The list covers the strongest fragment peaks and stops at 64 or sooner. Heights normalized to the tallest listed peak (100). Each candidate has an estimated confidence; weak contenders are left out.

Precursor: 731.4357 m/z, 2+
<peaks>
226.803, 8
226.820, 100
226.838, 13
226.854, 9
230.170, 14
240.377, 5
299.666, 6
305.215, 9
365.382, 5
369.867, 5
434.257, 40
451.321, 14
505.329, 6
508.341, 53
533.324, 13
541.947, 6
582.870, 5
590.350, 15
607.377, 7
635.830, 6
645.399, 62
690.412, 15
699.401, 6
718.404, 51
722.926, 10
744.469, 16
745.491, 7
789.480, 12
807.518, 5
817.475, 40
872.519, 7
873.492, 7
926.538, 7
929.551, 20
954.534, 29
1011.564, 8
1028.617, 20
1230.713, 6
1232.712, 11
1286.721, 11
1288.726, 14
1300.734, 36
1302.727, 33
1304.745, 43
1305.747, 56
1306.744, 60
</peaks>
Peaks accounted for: 305.215 is cleaved tag; 434.257 is b1; 451.321 is y1; 505.329 is a2; 508.341 is y2; 533.324 is b2; 590.350 is b3; 645.399 is y3; 690.412 is a4; 718.404 is b4; 722.926 is precursor-NH3^2; 744.469 is y4; 789.480 is a5; 817.475 is b5; 872.519 is y5; 926.538 is a6; 929.551 is y6; 954.534 is b6; 1011.564 is b7; 1028.617 is y7
Best match: (tmtpro)-EVGQVHGK(tmtpro) (prob. 99%)
PTMs: a TMTpro tag on the N-terminus and a TMTpro tag on K8; Elemental formula: C52[13C]14H110N14[15N]4O18; Mass error: -1.9 ppm; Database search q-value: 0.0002; From protein: 4-hydroxyphenylpyruvate dioxygenase (Bd3543, Q6MHJ8); Taxon: Bdellovibrio bacteriovorus; Precursor neutral mass: 1460.857 Da; Stretches of unproven order: none

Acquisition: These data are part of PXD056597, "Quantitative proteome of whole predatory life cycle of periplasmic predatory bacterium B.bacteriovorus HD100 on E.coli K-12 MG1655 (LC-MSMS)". Sample: Bdellovibrio bacteriovorus HD100. Sample details: strain: HD100 and K-12 MG1655; material: cell pellet; genotype: wild type; medium: Ca/HEPES buffer. The digestion used trypsin. The peptides were measured on Orbitrap Fusion Lumos.